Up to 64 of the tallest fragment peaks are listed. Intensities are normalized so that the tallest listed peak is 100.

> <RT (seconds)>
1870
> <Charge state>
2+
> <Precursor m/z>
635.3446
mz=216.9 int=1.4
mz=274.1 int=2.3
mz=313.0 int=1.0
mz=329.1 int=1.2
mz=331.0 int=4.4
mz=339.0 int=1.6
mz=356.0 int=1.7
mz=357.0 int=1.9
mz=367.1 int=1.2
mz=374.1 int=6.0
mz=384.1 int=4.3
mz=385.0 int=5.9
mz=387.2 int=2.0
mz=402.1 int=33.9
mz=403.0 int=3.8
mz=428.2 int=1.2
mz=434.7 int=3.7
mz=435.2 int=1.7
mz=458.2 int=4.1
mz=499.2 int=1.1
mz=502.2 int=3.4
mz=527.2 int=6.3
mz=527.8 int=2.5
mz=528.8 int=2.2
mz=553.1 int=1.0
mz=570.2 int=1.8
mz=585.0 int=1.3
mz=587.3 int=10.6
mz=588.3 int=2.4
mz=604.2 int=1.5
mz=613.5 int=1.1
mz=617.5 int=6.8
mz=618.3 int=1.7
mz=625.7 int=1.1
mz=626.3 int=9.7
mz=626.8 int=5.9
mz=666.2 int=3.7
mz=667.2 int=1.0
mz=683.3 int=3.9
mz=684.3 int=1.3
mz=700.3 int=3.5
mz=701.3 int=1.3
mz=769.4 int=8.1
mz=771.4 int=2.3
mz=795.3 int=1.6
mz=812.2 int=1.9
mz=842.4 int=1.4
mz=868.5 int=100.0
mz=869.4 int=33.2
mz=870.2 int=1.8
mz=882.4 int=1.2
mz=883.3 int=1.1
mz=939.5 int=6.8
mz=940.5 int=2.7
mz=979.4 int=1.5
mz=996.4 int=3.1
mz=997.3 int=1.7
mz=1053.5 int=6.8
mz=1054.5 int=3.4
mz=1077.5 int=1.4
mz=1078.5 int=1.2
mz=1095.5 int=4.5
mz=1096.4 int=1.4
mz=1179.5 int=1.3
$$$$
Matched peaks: 274.1 y2; 331.0 b3; 374.1 a4; 384.1 b4-H2O; 385.0 b4-NH3; 402.1 b4; 403.0 b4 isotope; 434.7 y8++; 458.2 y4; 527.2 y10++; 587.3 y5; 588.3 y5 isotope; 626.3 precursor-H2O++; 666.2 b7-NH3; 667.2 b7-NH3 isotope; 683.3 b7; 684.3 b7 isotope; 700.3 y6; 701.3 y6 isotope; 771.4 y7; 868.5 y8; 869.4 y8 isotope; 939.5 y9; 940.5 y9 isotope; 996.4 b10; 997.3 b10 isotope; 1053.5 y10; 1054.5 y10 isotope; 1095.5 b11; 1096.4 b11 isotope
Top candidate: TDNAPAIEALVR (secure)
Formula: C54H92N16O19
Mass error: +1.7 ppm
Matched intensity: 80%
Backbone bonds with an ion: 9 of 11
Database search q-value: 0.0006
Precursor neutral mass: 1268.675 Da
Order not fixed by the main ion series: T1-D2, A9-L10

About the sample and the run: The sample: organism: Homo sapiens; material: blood serum; extract: polymeric IgA1 fraction. Proteins were proteolysed with trypsin. Recorded on LTQ Orbitrap Velos. Low-resolution MS/MS; allow 0.5 m/z on fragment masses.